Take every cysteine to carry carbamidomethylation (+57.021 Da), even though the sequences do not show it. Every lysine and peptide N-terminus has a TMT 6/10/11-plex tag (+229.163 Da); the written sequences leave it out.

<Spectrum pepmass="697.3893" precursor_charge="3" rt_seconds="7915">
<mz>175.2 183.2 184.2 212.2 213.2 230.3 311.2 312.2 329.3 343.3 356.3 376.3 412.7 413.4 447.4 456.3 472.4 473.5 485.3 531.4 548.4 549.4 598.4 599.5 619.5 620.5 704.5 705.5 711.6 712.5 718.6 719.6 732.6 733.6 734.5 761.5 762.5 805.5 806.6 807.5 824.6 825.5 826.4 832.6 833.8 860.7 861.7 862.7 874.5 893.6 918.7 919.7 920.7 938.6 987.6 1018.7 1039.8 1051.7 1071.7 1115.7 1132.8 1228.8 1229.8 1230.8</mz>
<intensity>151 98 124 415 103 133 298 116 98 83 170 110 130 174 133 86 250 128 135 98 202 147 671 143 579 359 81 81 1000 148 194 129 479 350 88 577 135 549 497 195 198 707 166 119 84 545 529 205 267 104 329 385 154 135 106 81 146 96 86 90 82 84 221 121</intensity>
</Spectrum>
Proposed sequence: SPALLLSQLLPYM(ox)ENR
Chance of being right: 0.99
Mods: oxidation on M13
Formula: C91[13C]4H157N22[15N]O27S
Calculated monoisotopic mass: 2089.1445 Da
Precursor mass error: +0.8 ppm
Explained intensity: 26%
Bond coverage: 8 of 15
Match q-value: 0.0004
Species: Homo sapiens
Measured neutral mass: 2089.146 Da
Order not fixed by the main ion series: S1-A3, S7-Q8, P11-N15
What each peak is: 175.2 (y1); 825.5 (y6); 938.6 (y7); 1051.7 (y8); 485.3 (b3); 598.4 (b4); 711.6 (b5); 824.6 (b6); 1039.8 (b8); 893.6 (b7-18); 599.5 (b4 isotope); 712.5 (b5 isotope); 826.4 (y6 isotope)

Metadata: The origin of the sample is Homo sapiens. Digestion: trypsin. Acquired on Orbitrap Fusion with HCD. The fragment scans are low resolution (about ±0.5 m/z).